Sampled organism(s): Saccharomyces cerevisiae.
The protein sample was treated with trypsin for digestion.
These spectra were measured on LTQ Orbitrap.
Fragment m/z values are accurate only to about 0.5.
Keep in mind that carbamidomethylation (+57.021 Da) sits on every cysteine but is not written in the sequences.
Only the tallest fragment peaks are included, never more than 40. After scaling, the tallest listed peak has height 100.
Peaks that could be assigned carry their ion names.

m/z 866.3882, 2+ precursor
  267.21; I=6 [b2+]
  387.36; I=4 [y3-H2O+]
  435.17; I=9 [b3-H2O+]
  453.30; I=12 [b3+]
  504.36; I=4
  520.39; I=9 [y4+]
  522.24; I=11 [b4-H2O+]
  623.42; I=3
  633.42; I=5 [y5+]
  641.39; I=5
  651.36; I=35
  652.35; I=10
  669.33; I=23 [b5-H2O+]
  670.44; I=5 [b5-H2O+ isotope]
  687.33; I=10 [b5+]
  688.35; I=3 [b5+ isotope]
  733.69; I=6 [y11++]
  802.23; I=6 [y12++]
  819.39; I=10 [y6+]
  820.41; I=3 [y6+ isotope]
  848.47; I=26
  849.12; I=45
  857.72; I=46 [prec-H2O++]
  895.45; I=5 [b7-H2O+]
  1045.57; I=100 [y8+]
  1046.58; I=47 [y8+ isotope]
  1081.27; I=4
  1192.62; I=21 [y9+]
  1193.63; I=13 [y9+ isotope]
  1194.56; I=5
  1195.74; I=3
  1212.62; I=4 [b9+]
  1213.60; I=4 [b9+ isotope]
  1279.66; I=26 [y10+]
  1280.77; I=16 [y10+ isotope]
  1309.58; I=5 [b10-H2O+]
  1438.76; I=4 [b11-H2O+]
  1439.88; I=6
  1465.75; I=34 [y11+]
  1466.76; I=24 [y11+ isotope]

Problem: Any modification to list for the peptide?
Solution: No, none.

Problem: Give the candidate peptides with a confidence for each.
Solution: EHWSFPEWIDEEK (confident, 99%)